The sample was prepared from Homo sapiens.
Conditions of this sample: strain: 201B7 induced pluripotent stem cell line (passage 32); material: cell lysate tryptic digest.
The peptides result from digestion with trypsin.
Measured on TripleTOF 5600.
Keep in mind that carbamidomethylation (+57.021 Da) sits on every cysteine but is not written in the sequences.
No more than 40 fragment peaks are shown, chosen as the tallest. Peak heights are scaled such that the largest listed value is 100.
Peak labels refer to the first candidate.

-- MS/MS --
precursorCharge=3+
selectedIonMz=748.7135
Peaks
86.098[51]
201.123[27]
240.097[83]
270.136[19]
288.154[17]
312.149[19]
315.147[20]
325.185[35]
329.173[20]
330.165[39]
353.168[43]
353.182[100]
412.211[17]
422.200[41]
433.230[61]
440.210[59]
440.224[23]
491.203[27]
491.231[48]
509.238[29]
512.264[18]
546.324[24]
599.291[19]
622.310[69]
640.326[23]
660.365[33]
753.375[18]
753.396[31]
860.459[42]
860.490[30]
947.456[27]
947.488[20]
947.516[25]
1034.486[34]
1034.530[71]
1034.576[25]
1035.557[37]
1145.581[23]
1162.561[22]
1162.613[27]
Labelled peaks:
546.324: y5
660.365: y6
860.490: y8
947.516: y9
1034.530: y10
1162.613: y11
240.097: b2
353.182: b3
440.210: b4
640.326: b6
201.123: y2-NH3
1145.581: y11-NH3
422.200: b4-H2O
509.238: b5-H2O
622.310: b6-H2O
325.185: a3
288.154: internal-LSS
330.165: internal-ITD
86.098: imm. L/I
Peptide: (-17.03)-QQLSSLITDLQSSISNLSQAK, probability 99%
Error: -20.4 ppm; Backbone bonds with an ion: 10 of 20; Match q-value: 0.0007; Order taken from the database: Q1-Q2, S5-L6, I7-L10, I14-S15, L17-K21